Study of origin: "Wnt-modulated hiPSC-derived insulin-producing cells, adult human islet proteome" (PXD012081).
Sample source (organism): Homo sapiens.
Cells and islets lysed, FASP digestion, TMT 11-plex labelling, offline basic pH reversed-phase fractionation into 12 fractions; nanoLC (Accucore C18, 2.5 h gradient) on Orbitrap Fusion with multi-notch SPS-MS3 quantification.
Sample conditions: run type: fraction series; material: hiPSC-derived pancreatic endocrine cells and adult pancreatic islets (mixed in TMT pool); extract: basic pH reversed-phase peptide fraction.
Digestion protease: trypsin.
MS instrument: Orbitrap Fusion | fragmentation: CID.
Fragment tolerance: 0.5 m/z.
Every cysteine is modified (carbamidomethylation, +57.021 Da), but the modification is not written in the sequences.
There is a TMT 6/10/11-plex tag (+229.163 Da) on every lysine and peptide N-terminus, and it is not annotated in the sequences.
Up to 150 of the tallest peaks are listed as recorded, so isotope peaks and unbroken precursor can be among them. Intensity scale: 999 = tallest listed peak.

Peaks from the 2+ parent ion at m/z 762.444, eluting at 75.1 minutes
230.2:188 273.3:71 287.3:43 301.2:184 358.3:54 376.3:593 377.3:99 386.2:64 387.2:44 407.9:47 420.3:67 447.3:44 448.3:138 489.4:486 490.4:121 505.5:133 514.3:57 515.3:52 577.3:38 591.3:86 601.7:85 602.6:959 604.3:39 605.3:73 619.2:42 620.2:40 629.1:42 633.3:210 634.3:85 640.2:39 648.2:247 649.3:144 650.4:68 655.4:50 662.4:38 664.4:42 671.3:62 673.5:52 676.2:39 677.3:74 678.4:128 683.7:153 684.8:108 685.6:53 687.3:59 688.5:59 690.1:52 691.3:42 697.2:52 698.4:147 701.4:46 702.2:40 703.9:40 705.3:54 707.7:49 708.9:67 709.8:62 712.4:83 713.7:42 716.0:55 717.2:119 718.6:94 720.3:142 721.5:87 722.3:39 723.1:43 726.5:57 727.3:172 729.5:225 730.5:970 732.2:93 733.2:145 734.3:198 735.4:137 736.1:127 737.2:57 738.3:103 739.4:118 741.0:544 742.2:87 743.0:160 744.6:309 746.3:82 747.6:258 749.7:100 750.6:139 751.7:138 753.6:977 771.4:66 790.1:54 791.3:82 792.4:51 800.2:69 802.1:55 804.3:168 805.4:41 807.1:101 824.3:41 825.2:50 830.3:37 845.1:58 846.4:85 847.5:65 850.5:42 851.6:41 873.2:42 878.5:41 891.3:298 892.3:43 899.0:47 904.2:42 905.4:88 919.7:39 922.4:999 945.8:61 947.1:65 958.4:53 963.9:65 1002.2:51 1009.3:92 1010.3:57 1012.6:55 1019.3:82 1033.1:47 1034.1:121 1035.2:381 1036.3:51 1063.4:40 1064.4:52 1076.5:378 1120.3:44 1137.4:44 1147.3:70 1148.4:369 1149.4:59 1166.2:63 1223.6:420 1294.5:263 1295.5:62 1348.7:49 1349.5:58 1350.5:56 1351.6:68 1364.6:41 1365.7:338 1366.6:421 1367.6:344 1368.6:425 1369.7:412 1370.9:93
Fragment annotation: {"376.3": "y1 +K", "489.4": "y2 +L", "602.6": "y3 +L", "717.2": "y4 +D", "804.3": "y5 +S", "891.3": "y6 +S", "1076.5": "y8 +GQ", "1223.6": "y9 +F", "301.2": "b1 +A", "448.3": "b2 +F", "505.5": "b3 +G", "633.3": "b4 +Q", "720.3": "b5 +S", "922.4": "b7 +SD", "1035.2": "b8 +L", "1148.4": "b9 +L", "905.4": "b7-NH3", "420.3": "a2", "605.3": "a4", "753.6": "prec-H2O(2+)", "377.3": "y1 13C", "490.4": "y2 13C", "634.3": "b4 13C", "805.4": "y5 13C", "892.3": "y6 13C", "1036.3": "b8 13C", "1149.4": "b9 13C"}
Match: AFGQSSDLLK, 0.99
Monoisotopic mass: 1522.8761 Da | Intensity explained: 38% | From protein: Zinc finger and SCAN domain-containing protein 21 (ZSCAN21, Q9Y5A6) | Species: Homo sapiens | Measured neutral mass: 1522.873 Da | Order taken from the database: none